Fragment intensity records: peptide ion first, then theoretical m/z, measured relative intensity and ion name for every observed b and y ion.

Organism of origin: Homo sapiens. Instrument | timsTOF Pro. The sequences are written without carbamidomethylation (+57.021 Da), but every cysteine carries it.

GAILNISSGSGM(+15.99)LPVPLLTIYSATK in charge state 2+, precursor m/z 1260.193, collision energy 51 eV
248.16 91 y_2
319.20 48 y_3
355.23 47 b_4
406.23 63 y_4
469.28 55 b_5
569.29 50 y_5
582.36 78 b_6
669.39 58 b_7
682.38 66 y_6
756.43 40 b_8
783.42 59 y_7
813.45 58 b_9
896.51 40 y_8
900.48 83 b_10
957.50 24 b_11
1104.54 59 b_12
1106.65 100 y_10
1217.62 40 b_13
1302.77 34 y_12
1413.74 10 b_15
1415.85 46 y_13

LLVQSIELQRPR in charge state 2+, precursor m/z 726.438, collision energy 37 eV
227.18 40 b_2
272.17 100 y_2
326.24 36 b_3
541.33 45 b_5
556.33 15 y_4
669.42 88 y_5
783.46 15 b_7
798.46 40 y_6
911.54 15 y_7

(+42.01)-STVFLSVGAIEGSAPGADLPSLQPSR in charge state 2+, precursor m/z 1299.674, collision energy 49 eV
359.20 100 y_3
776.42 33 b_7
1083.58 70 y_10
1290.66 13 b_13
1308.69 57 y_13

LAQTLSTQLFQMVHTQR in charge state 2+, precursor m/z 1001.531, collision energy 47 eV
303.18 32 y_2
313.19 39 b_3
404.23 11 y_3
414.23 88 b_4
527.32 27 b_5
541.28 100 y_4
614.35 14 b_6
640.35 34 y_5
715.40 60 b_7
771.39 56 y_6
843.46 26 b_8
899.45 45 y_7
956.54 42 b_9
1046.52 25 y_8
1159.60 23 y_9
1287.66 41 y_10
1388.71 13 y_11
1598.84 21 b_14

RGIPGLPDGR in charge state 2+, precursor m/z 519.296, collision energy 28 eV
232.14 100 y_2
327.21 52 b_3
347.17 30 y_3
444.22 21 y_4
481.29 15 b_5
594.37 38 b_6
614.33 20 y_6
691.42 26 b_7
711.38 27 y_7
806.45 59 b_8
824.46 40 y_8
863.47 9 b_9
881.48 45 y_9

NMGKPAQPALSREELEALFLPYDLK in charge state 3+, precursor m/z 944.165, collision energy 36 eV
246.09 37 b_2
260.20 74 y_2
303.11 34 b_3
431.21 94 b_4
635.34 70 y_5
755.38 94 b_14(2+)
868.47 34 y_14(2+)
1042.04 34 b_19(2+)
1052.57 14 y_18(2+)
1098.58 100 b_20(2+)
1200.64 63 y_21(2+)
1342.69 40 b_24(2+)

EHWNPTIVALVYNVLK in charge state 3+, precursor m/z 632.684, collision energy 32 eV
237.16 9 y_4(2+)
260.20 27 y_2
267.11 47 b_2
383.17 42 b_6(2+)
439.71 39 b_7(2+)
453.19 80 b_3
473.31 100 y_4
489.25 72 b_8(2+)
524.76 63 b_9(2+)
567.23 77 b_4
581.31 10 b_10(2+)
636.37 56 y_5
664.28 54 b_5
665.41 51 y_12(2+)
735.44 71 y_6
765.33 44 b_6
848.52 41 y_7
878.42 38 b_7
919.56 27 y_8
977.48 22 b_8
1018.63 24 y_9
1048.52 18 b_9
1131.71 23 y_10

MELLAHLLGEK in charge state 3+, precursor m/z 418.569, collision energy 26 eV
261.09 87 b_2
276.16 56 y_2
333.18 61 y_3
348.71 69 y_6(2+)
374.17 55 b_3
384.22 48 y_7(2+)
440.77 30 y_8(2+)
446.26 100 y_4
497.31 20 y_9(2+)
559.34 30 y_5
696.40 40 y_6
767.44 81 y_7
880.53 34 y_8
993.61 13 y_9

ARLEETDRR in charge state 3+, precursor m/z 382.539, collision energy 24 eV
228.15 22 b_2
274.15 32 y_4(2+)
331.22 35 y_2
338.67 47 y_5(2+)
341.23 18 b_3
350.68 5 b_6(2+)
403.19 73 y_6(2+)
459.74 100 y_7(2+)
470.27 34 b_4
486.25 12 b_8(2+)
547.29 10 y_4
599.31 37 b_5
676.34 9 y_5
700.36 17 b_6
815.39 25 b_7

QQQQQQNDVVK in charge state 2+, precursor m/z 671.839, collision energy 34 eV
246.18 86 y_2
345.25 78 y_3
460.28 71 y_4
513.24 24 b_4
574.32 76 y_5
641.30 98 b_5
702.38 100 y_6
830.44 20 y_7
1086.55 22 y_9

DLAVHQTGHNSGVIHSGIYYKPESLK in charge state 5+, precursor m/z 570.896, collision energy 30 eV
229.12 100 b_2
260.20 21 y_2
287.17 45 y_5(2+)
300.16 35 b_3
347.23 19 y_3
351.21 39 y_6(2+)
399.22 25 b_4
476.27 13 y_4
514.28 31 y_8(2+)
536.28 14 b_5
537.26 58 b_10(2+)
570.82 40 y_9(2+)
573.32 71 y_5
580.78 6 b_11(2+)
599.33 23 y_10(2+)
609.29 6 b_12(2+)
642.85 7 y_11(2+)
658.82 46 b_13(2+)
664.34 6 b_6
701.42 15 y_6
711.37 25 y_12(2+)
765.39 28 b_7
767.92 20 y_13(2+)
817.45 6 y_14(2+)
822.41 26 b_8
827.41 18 b_16(2+)
864.48 27 y_7
889.48 25 y_16(2+)
912.46 21 b_18(2+)
946.50 38 y_17(2+)
959.47 6 b_9
1027.55 22 y_8
1140.63 17 y_9
1429.72 6 b_14

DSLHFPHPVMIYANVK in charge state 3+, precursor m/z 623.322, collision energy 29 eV
360.22 86 y_3
431.26 38 y_4
453.21 19 b_4
466.22 86 b_8(2+)
515.76 71 b_9(2+)
517.79 50 y_9(2+)
581.28 40 b_10(2+)
594.32 17 y_5
600.28 90 b_5
637.82 21 b_11(2+)
707.41 17 y_6
708.38 100 y_12(2+)
754.87 24 b_13(2+)
776.91 67 y_13(2+)
834.39 19 b_7
838.45 74 y_7
1034.57 38 y_9

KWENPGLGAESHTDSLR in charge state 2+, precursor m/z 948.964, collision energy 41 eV
288.20 100 y_2
375.24 58 y_3
444.22 73 b_3
490.26 51 y_4
558.27 39 b_4
591.31 49 y_5
655.32 44 b_5
815.40 59 y_7
825.43 21 b_7
882.45 59 b_8
1072.50 10 y_10
1339.66 10 y_13
1453.70 53 y_14